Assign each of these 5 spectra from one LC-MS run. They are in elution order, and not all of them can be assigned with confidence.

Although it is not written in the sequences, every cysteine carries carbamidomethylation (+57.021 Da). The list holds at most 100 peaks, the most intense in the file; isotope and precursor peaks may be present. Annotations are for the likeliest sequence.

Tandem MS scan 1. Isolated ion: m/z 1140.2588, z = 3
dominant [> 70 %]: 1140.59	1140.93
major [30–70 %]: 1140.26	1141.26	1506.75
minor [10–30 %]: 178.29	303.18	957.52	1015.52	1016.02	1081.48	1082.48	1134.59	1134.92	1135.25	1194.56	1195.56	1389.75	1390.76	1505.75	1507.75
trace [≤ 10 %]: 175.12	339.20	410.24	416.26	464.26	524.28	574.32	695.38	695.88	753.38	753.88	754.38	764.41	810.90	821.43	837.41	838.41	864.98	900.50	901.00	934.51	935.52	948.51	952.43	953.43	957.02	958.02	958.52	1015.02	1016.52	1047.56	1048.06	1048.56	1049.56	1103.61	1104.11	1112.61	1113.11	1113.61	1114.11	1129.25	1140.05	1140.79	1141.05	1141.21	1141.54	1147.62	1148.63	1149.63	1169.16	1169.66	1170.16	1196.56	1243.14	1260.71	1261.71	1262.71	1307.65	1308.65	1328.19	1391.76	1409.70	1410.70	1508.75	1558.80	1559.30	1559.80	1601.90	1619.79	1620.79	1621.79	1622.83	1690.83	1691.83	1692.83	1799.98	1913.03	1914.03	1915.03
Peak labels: 175.12: y1, 303.18: y3, 339.20: internal PLQ, 410.24: internal PLQA, 416.26: y4, 464.26: b4, 524.28: internal PLQAN, 574.32: b13++, 695.38: b15++, 695.88: b15++ isotope, 753.38: y13++, 753.88: y13++ isotope, 754.38: y13++ 2nd isotope, 764.41: b8, 821.43: b9, 837.41: y7, 838.41: y7 isotope, 934.51: b10, 935.52: b10 isotope, 948.51: b20-NH3++, 952.43: y8, 953.43: y8 isotope, 957.02: b20++, 957.52: b20++ isotope, 958.02: b20++ 2nd isotope, 958.52: b20++ 3rd isotope, 1015.02: y18++, 1015.52: y18++ isotope, 1016.02: y18++ 2nd isotope, 1016.52: y18++ 3rd isotope, 1047.56: b22-NH3++, 1048.06: b22-NH3++ isotope, 1048.56: b22-NH3++ 2nd isotope, 1081.48: y9, 1082.48: y9 isotope, 1103.61: b23-H2O++, 1104.11: b23-H2O++ isotope, 1112.61: b23++, 1113.11: b23++ isotope, 1113.61: b23++ 2nd isotope, 1114.11: b23++ 3rd isotope, 1147.62: b13, 1148.63: b13 isotope, 1149.63: b13 2nd isotope, 1169.16: b24++, 1169.66: b24++ isotope, 1170.16: b24++ 2nd isotope, 1194.56: y10, 1195.56: y10 isotope, 1196.56: y10 2nd isotope, 1260.71: b14, 1261.71: b14 isotope, 1262.71: b14 2nd isotope, 1307.65: y11, 1308.65: y11 isotope, 1389.75: b15, 1390.76: b15 isotope, 1391.76: b15 2nd isotope, 1505.75: y13, 1506.75: y13 isotope, 1507.75: y13 2nd isotope, 1508.75: y13 3rd isotope, 1619.79: y14, 1620.79: y14 isotope, 1621.79: y14 2nd isotope, 1690.83: y15, 1691.83: y15 isotope, 1692.83: y15 2nd isotope, 1913.03: b20, 1914.03: b20 isotope, 1915.03: b20 2nd isotope
Putative peptide: NVHLSGGVGIGGVLEPLQANPTIIEDNCFIGAR at M+1, probability 90%

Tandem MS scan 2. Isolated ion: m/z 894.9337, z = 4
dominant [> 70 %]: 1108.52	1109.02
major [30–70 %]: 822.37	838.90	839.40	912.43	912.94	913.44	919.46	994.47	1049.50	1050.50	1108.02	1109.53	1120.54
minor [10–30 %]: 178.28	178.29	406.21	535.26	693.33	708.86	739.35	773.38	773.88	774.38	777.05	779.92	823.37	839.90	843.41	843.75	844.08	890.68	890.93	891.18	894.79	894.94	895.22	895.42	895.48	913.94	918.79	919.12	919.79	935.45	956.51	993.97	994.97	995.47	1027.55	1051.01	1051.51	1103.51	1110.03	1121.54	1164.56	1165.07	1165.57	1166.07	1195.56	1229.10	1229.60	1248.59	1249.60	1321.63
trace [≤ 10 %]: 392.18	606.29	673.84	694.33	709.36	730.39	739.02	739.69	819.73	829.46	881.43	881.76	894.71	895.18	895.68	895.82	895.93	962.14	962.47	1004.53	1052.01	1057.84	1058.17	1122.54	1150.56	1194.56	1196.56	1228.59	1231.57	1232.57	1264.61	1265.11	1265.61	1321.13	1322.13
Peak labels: 392.18: internal YLD, 406.21: y3, 535.26: y4, 606.29: y5, 693.33: y6, 694.33: y6 isotope, 708.86: b12++, 709.36: b12++ isotope, 739.02: b18+++, 739.35: b18+++ isotope, 739.69: b18+++ 2nd isotope, 773.38: b13++, 773.88: b13++ isotope, 774.38: b13++ 2nd isotope, 822.37: y7, 823.37: y7 isotope, 838.90: b14++, 839.40: b14++ isotope, 839.90: b14++ 2nd isotope, 912.43: b15++, 912.94: b15++ isotope, 913.44: b15++ 2nd isotope, 913.94: b15++ 3rd isotope, 918.79: b23+++, 919.12: b23+++ isotope, 919.46: b23+++ 2nd isotope, 919.79: b23+++ 3rd isotope, 935.45: y8, 993.97: b16++, 994.47: b16++ isotope, 994.97: b16++ 2nd isotope, 995.47: b16++ 3rd isotope, 1004.53: b9, 1049.50: y9, 1050.50: y9 isotope, 1051.51: y9 2nd isotope, 1103.51: y10-NH3, 1108.02: b18++, 1108.52: b18++ isotope, 1109.02: b18++ 2nd isotope, 1109.53: b18++ 3rd isotope, 1120.54: y10, 1121.54: y10 isotope, 1122.54: y10 2nd isotope, 1164.56: b19++, 1165.07: b19++ isotope, 1165.57: b19++ 2nd isotope, 1166.07: b19++ 3rd isotope, 1228.59: b20++, 1229.10: b20++ isotope, 1229.60: b20++ 2nd isotope, 1231.57: y11-NH3, 1232.57: y11-NH3 isotope, 1248.59: y11, 1249.60: y11 isotope, 1321.13: b22++, 1321.63: b22++ isotope, 1322.13: b22++ 2nd isotope
Putative peptide: LESRPIHGNPWEEMFYLDIQANLESAEMQK at M+1, probability 99%

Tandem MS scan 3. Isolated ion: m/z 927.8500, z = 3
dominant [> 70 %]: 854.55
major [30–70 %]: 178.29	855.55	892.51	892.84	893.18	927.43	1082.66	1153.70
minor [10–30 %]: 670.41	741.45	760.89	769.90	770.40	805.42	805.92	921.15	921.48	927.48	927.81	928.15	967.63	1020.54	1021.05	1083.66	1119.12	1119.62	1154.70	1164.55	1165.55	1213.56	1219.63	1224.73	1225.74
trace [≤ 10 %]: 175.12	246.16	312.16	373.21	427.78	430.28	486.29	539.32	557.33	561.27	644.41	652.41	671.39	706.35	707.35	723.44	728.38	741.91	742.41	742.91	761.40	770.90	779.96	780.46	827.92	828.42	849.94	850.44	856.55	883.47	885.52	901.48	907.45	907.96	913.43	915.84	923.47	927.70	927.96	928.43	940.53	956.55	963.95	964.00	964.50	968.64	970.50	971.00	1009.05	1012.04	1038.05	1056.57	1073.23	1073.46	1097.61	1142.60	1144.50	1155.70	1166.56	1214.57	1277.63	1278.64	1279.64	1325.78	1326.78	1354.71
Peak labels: 175.12: y1, 246.16: y2, 373.21: b4, 427.78: y8++, 430.28: y4, 486.29: b5, 539.32: b6-H2O, 557.33: b6, 644.41: y6, 652.41: b7-H2O, 670.41: b7, 723.44: b8-H2O, 741.45: b8, 854.55: y8, 855.55: y8 isotope, 856.55: y8 2nd isotope, 883.47: b9-H2O, 901.48: b9, 940.53: y18++, 967.63: y9, 968.64: y9 isotope, 1012.04: y19-NH3++, 1020.54: y19++, 1021.05: y19++ isotope, 1082.66: y10, 1083.66: y10 isotope, 1097.61: b11, 1153.70: y11, 1154.70: y11 isotope, 1155.70: y11 2nd isotope, 1224.73: y12, 1225.74: y12 isotope, 1325.78: y13, 1326.78: y13 isotope, 1354.71: b13
Putative peptide: LTGTIALACPVEQTTAADLPLTLAIAR at M+1, probability 99%

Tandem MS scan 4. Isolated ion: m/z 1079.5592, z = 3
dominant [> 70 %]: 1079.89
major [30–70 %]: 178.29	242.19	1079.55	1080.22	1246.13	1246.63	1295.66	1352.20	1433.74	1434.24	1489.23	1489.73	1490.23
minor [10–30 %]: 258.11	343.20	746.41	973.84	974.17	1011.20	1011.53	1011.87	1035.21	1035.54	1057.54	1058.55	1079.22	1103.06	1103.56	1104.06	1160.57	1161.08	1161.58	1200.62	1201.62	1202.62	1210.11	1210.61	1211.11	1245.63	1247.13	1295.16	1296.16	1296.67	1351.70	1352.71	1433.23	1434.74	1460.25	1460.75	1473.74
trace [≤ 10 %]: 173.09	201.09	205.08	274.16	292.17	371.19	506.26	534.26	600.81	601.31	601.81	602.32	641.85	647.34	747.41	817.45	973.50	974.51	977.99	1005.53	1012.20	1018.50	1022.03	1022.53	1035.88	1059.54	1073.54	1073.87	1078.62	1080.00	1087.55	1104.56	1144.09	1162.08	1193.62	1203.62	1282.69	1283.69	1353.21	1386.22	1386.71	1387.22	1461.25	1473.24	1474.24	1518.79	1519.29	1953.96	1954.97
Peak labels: 173.09: a2, 201.09: b2, 205.08: y2, 258.11: b3, 343.20: a4, 371.19: b4, 506.26: a5, 534.26: b5, 641.85: y12++, 647.34: b6, 746.41: b7, 747.41: b7 isotope, 817.45: b8, 1057.54: y10, 1058.55: y10 isotope, 1059.54: y10 2nd isotope, 1079.22: prec+++, 1079.55: prec+++ isotope, 1079.89: prec+++ 2nd isotope, 1080.22: prec+++ 3rd isotope, 1103.06: y19++, 1103.56: y19++ isotope, 1104.06: y19++ 2nd isotope, 1104.56: y19++ 3rd isotope, 1160.57: y20++, 1161.08: y20++ isotope, 1161.58: y20++ 2nd isotope, 1162.08: y20++ 3rd isotope, 1210.11: y21++, 1210.61: y21++ isotope, 1211.11: y21++ 2nd isotope, 1245.63: y22++, 1246.13: y22++ isotope, 1246.63: y22++ 2nd isotope, 1247.13: y22++ 3rd isotope, 1282.69: y12, 1283.69: y12 isotope, 1295.16: y23++, 1295.66: y23++ isotope, 1296.16: y23++ 2nd isotope, 1296.67: y23++ 3rd isotope, 1351.70: y24++, 1352.20: y24++ isotope, 1352.71: y24++ 2nd isotope, 1353.21: y24++ 3rd isotope, 1386.22: b25++, 1386.71: b25++ isotope, 1387.22: b25++ 2nd isotope, 1433.23: y25++, 1433.74: y25++ isotope, 1434.24: y25++ 2nd isotope, 1434.74: y25++ 3rd isotope, 1953.96: b17, 1954.97: b17 isotope
Putative peptide: AEGLYLVAVDYPDRYDLPKPPMGPLFLAD at M+1, probability 99%

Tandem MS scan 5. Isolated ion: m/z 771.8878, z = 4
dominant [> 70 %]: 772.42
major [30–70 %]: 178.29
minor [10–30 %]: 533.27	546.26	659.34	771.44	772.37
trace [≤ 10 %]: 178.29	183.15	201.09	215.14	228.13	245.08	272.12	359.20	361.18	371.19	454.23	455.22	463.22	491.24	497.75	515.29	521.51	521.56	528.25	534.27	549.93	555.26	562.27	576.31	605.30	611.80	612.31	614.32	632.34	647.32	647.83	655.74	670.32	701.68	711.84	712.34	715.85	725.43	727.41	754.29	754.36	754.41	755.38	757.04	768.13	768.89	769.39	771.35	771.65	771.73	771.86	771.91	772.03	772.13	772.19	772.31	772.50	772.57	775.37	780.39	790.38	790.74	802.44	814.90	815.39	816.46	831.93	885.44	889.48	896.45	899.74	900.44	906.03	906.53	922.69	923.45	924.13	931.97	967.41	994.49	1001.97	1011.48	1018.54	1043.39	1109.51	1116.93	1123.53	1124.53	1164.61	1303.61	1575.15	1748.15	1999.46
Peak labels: 361.18: y3, 371.19: internal EIQ, 497.75: b9++, 533.27: y5, 534.27: y5 isotope, 562.27: b10++, 611.80: b11++, 612.31: b11++ isotope, 614.32: y6-H2O, 632.34: y6, 647.32: b12++, 647.83: b12++ isotope, 711.84: b13++, 712.34: b13++ isotope, 727.41: y7-H2O, 780.39: b7, 802.44: y8, 831.93: y15++, 889.48: y9, 896.45: y16++, 923.45: b8, 931.97: y17++, 994.49: b9, 1123.53: b10, 1124.53: b10 isotope, 1164.61: y11
Putative peptide: HEIISEAE[Methyl]AEVAEIQEQFQSGLVTAGER, probability 70%; HE[Methyl]IISEAEAEVAEIQEQFQSGLVTAGER, probability 10%; HEIISE[Methyl]AEAEVAEIQEQFQSGLVTAGER, probability 5%

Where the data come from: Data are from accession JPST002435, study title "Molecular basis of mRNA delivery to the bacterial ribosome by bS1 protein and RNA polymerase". Sample species: Escherichia coli. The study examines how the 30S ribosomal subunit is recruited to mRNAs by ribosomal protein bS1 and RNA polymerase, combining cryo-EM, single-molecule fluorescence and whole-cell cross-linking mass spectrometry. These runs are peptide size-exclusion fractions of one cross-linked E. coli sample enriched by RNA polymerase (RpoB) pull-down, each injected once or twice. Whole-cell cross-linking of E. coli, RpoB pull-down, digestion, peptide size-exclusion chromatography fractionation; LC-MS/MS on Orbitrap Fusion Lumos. Recorded for this sample: fraction: peptide SEC fraction 6. Protease used: trypsin. Acquisition: HCD on Orbitrap Fusion Lumos.